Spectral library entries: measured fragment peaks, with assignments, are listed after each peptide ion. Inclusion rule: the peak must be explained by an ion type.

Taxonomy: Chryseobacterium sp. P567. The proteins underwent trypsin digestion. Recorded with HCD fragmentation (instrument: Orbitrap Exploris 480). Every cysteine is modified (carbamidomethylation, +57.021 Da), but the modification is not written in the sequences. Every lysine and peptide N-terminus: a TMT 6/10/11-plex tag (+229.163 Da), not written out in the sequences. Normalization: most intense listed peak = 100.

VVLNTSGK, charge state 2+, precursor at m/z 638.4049
230.170 100 whole tag
301.243 49 a(1)
329.238 94 b(1)
376.276 13 y(1)
400.312 12 a(2)
428.306 72 b(2)
433.297 23 y(2)
513.395 6 a(3)
520.329 31 y(3)
541.390 37 b(3)
603.362 2 y(4)-H2O
621.376 33 y(4)
627.437 4 a(4)
629.399 15 prec-H2O++
629.892 29 prec-NH3++
655.433 26 b(4)
717.409 2 y(5)-H2O
718.395 7 y(5)-NH3
728.486 5 a(5)
735.419 58 y(5)
756.480 14 b(5)
825.501 2 b(6)-H2O
830.492 2 y(6)-H2O
831.476 2 y(6)-NH3
843.512 9 b(6)
848.502 64 y(6)
900.534 5 b(7)
929.555 2 y(7)-H2O
930.543 3 y(7)-NH3
947.570 77 y(7)
Probability correct: 99%